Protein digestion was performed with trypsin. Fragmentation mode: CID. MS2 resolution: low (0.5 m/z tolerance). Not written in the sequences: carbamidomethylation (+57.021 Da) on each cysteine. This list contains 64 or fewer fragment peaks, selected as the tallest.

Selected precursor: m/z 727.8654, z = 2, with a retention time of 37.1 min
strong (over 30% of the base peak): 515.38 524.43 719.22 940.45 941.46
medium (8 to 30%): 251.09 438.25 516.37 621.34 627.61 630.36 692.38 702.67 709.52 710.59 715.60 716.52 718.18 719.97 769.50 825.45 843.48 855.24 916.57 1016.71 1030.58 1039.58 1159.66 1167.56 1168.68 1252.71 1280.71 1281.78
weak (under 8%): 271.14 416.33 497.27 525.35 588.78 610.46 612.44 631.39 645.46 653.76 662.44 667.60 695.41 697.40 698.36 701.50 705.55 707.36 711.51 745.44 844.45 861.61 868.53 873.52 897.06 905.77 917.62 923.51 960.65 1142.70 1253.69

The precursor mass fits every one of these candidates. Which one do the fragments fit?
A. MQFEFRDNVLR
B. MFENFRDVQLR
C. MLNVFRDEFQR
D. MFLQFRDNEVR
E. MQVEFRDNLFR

Final answer: B, MFENFRDVQLR. How many b and y ions does each candidate match? 4 for A, 11 for B, 3 for C, 4 for D and 2 for E.

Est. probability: 99%
Peak assignments: y4 515.38; b7 940.45; y8^2+ 524.43; prec-H2O^2+ 719.22; b7 isotope 941.46; y5 630.36; y4 isotope 516.37; y8-NH3 1030.58; b10 1280.71; b9 1167.56; y7-NH3 916.57; b8 1039.58; y9-NH3 1159.66; a2 251.09; y6-NH3 769.50; b10 isotope 1281.78; b6 825.45; b9 isotope 1168.68; y4-H2O 497.27; y10^2+ 662.44; y3 416.33; y5-H2O 612.44; y7-NH3 isotope 917.62; b7-NH3 923.51; y9^2+ 588.78; y5 isotope 631.39; y2-NH3 271.14